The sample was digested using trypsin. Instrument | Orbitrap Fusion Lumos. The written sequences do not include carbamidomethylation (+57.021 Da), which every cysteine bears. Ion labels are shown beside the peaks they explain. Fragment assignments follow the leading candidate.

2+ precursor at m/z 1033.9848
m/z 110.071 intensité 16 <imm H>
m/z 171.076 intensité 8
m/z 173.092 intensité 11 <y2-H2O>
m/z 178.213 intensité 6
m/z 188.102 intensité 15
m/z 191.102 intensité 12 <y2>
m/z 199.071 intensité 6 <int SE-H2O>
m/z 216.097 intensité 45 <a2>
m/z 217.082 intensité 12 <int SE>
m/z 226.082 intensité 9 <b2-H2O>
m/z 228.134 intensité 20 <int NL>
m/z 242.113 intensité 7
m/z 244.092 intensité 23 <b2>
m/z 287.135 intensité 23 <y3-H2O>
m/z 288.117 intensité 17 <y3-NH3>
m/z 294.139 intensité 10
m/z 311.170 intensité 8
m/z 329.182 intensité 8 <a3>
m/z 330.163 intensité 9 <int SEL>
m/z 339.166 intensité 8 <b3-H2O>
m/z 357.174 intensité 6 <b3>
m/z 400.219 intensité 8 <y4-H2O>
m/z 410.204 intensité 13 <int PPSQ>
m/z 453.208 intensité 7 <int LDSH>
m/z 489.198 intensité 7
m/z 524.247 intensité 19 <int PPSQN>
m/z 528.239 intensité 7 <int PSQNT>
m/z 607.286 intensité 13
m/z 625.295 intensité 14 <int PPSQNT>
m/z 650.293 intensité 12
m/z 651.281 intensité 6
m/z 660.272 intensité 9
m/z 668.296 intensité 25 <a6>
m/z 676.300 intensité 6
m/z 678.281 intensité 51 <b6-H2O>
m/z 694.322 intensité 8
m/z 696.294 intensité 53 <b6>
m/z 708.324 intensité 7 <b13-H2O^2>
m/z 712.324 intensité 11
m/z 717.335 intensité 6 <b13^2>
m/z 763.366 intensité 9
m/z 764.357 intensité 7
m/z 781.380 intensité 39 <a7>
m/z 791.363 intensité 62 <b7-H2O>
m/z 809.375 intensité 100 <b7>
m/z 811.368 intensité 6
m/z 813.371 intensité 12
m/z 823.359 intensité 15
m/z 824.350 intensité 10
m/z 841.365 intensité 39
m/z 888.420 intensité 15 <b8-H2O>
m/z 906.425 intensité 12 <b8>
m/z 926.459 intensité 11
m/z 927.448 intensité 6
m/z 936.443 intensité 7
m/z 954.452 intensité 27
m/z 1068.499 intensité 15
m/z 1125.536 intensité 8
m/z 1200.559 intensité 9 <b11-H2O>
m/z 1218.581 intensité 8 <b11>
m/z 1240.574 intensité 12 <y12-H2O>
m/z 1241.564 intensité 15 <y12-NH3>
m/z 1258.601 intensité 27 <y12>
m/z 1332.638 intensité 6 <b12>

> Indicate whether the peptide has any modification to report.
No, none.

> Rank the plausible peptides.
ENLDSHLPPSQNTSELNTA, 0.99

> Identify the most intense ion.
mz=809.375; ion=b7; description=the first 7 residues (ENLDSHL), charge 1+

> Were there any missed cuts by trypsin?
No.